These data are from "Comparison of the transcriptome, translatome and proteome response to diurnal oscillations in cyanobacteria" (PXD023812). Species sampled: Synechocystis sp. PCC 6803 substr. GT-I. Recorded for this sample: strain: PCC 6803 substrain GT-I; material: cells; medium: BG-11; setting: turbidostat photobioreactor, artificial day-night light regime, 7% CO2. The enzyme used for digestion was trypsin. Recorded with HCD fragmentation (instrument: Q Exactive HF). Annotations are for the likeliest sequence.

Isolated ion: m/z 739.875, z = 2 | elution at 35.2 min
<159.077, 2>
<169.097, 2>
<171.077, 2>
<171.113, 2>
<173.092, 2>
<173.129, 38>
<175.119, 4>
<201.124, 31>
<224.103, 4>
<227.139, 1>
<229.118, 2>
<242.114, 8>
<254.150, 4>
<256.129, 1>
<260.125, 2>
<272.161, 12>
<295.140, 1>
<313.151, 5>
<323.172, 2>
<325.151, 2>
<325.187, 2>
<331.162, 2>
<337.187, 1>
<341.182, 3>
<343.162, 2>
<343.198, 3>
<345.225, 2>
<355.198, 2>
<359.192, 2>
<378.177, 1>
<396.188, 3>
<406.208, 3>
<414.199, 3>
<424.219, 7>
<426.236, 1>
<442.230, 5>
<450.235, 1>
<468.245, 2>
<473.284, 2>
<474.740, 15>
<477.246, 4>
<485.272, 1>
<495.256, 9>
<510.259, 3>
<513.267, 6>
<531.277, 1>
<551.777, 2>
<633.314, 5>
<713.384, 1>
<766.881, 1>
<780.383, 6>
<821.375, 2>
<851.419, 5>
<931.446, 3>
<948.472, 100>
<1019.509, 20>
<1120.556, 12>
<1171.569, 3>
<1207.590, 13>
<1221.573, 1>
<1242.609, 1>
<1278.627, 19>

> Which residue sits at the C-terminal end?
The residue is arginine (R).

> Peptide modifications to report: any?
Yes (carbamidomethylation on C10).

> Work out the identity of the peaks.
175.119 = y1 | 345.225 = y3 | 473.284 = y4 | 633.314 = y5 | 780.383 = y6 | 851.419 = y7 | 948.472 = y8 | 474.740 = y8++ | 1019.509 = y9 | 510.259 = y9++ | 1120.556 = y10 | 1207.590 = y11 | 1278.627 = y12 | 201.124 = b2 | 272.161 = b3 | 359.192 = b4 | 531.277 = b6 | 931.446 = y8-NH3 | 551.777 = y10-H2O++ | 254.150 = b3-H2O | 341.182 = b4-H2O | 442.230 = b5-H2O | 513.267 = b6-H2O | 173.129 = a2 | 159.077 = internal-AS | 169.097 = internal-AP | 171.113 = internal-VA | 173.092 = internal-TA | 242.114 = internal-AST-H2O | 260.125 = internal-AST | 331.162 = internal-ASTA

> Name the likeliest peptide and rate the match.
1) TVASTAPAFC[Carbamidomethyl]QGIR (0.99)

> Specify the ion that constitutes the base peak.
m/z 948.472, ion y8, the last 8 residues (PAFCQGIR), charge 1+.

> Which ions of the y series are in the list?
y1, y3, y4, y5, y6, y7, y8, y9, y10, y11 and y12.